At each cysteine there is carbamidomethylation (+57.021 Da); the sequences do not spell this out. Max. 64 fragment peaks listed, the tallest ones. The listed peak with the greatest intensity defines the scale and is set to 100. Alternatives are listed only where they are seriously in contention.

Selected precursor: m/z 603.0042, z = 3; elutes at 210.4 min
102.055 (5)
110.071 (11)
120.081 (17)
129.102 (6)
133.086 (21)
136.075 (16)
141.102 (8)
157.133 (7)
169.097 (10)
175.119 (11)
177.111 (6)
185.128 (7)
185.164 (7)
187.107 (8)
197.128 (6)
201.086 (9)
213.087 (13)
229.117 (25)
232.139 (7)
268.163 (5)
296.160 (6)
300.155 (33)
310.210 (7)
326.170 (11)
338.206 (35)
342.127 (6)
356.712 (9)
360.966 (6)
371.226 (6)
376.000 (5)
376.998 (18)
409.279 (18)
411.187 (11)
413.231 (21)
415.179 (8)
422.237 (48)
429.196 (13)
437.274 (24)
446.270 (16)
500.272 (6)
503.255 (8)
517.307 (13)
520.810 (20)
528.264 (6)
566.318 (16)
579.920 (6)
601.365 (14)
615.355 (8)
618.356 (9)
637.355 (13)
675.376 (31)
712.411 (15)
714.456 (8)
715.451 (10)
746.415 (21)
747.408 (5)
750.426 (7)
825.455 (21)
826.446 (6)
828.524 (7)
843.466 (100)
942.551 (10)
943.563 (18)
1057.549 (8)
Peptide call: [Gln->pyro-Glu]-QLLVEAIDVPAGTATLGR
Probability correct: 0.99
Other candidates: none close
Molecular formula: C80H135N21O26 | Matched intensity: 61% | Protein match: Integrin beta-4 (ITGB4, P16144) | Measured neutral mass: 1805.991 Da
Assigned peaks: 843.466 [y9] | 422.237 [y9++] | 338.206 [b3] | 300.155 [internal VEA] | 675.376 [y7] | 229.117 [internal VE] | 437.274 [b4] | 746.415 [y8] | 413.231 [y9-H2O++] | 825.455 [y9-H2O] | 409.279 [a4] | 446.270 [y4] | 566.318 [b5] | 637.355 [b6] | 429.196 [internal EAID] | 517.307 [y5] | 175.119 [y1] | 169.097 [internal PA] | 201.086 [internal EA] | 618.356 [y6] | 141.102 [internal PA-CO] | 185.128 [internal AI] | 310.210 [a3] | 157.133 [internal AI-CO] | 232.139 [y2] | 826.446 [y9-NH3] | 197.128 [a2] | 102.055 [immonium E] | 268.163 [internal VPA]

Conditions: The sample was taken from Homo sapiens. Recorded for this sample: material: colorectal tissue, microdissected cells (FFPE); clinical group: cancer. Digest: trypsin. MS2 fragmentation method: HCD.